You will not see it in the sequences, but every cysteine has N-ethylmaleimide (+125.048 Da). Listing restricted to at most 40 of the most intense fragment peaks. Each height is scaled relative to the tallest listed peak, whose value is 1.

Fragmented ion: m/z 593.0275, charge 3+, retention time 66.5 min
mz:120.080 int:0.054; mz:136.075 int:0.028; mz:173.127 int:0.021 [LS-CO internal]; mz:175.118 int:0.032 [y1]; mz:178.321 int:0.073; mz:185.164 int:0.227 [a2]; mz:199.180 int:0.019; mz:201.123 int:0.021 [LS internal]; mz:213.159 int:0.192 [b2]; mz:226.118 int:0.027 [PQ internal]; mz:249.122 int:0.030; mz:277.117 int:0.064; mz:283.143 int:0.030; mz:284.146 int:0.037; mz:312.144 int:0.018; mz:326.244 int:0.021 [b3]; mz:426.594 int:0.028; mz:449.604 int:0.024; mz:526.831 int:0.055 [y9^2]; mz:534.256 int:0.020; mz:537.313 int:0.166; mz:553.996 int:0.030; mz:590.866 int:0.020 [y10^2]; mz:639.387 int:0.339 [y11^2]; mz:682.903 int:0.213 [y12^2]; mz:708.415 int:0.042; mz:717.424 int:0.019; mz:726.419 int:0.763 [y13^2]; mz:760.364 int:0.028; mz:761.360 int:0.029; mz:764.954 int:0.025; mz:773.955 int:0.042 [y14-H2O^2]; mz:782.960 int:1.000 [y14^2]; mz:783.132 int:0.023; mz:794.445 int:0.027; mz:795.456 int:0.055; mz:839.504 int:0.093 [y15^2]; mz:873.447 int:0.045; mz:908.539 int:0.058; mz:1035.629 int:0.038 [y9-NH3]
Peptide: VLLSSPQPTSLRPLLR
Posterior probability: 0.99
Calculated mass: 1776.0622 Da; Backbone bonds with an ion: 8 of 15

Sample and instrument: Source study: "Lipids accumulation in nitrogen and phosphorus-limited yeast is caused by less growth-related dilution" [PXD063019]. The study's record names Yarrowia lipolytica and Rhodotorula toruloides. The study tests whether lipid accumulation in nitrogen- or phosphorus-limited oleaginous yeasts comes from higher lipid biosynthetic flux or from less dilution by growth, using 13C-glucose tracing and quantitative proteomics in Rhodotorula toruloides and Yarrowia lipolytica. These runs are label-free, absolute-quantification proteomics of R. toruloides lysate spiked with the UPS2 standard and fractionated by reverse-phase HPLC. Sample details: strain: IFO0880; material: cells; method: label-free data-dependent acquisition, Orbitrap Fusion Lumos. enzyme=trypsin. Acquired with HCD fragmentation.